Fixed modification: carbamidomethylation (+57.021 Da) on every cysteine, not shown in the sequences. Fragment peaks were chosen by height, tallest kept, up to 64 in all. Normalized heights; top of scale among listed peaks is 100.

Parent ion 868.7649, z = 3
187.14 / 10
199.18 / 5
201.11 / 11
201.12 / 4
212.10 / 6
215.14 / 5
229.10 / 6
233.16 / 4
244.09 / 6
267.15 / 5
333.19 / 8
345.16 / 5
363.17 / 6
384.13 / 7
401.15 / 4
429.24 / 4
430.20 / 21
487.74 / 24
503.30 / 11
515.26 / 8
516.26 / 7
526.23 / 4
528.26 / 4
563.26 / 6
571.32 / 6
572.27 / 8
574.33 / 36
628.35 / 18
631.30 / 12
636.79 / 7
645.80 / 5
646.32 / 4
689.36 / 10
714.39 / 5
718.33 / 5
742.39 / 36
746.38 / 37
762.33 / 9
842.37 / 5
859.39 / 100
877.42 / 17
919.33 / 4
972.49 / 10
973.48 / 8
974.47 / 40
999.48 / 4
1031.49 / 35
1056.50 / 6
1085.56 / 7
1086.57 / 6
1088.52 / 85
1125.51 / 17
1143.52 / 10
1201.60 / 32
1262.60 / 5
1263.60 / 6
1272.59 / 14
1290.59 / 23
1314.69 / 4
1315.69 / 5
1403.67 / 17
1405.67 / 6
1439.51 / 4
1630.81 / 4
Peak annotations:
* 333.19 = y3
* 574.33 = y6
* 689.36 = y7
* 746.38 = y8
* 877.42 = y9
* 974.47 = y10
* 487.74 = y10²⁺
* 1031.49 = y11
* 1088.52 = y12
* 1201.60 = y13
* 1314.69 = y14
* 215.14 = b2
* 515.26 = b4
* 628.35 = b5
* 742.39 = b6
* 999.48 = b8
* 1056.50 = b9
* 1143.52 = b10
* 572.27 = b10²⁺
* 1290.59 = b11
* 645.80 = b11²⁺
* 1403.67 = b12
* 1630.81 = b15
* 1125.51 = b10-H2O
* 563.26 = b10-H2O²⁺
* 1272.59 = b11-H2O
* 636.79 = b11-H2O²⁺
* 187.14 = a2
* 714.39 = a6
* 1262.60 = a11
* 201.11 = internal PM-CO
* 212.10 = internal NP
* 229.10 = internal PM
* 401.15 = internal PMGD
* 528.26 = internal YHLN
* 1263.60 = a11 iso1
* 1315.69 = y14 iso1
Putative peptide: TIYHLNPCGSFIIGGPMGDAGLTGR
Match confidence: very strong, 99%
Mods: only the fixed ones; Chemical formula: C114H178N32O34S2; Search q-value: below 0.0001; Measured neutral mass: 2603.273 Da; Residues whose order the peaks leave open: T1-I2, Y3-H4, P7-C8, A20-L22, T23-R25
Probably mixed in: ADGFYSFGECSDHYTACSNGYLIPMQCPAR, 4+, precursor 869.37. Ions: b3 244.09, y5 631.30, y7 859.39, y9 1085.56

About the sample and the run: Enzyme used for proteolysis: trypsin. Method used for fragmentation: HCD.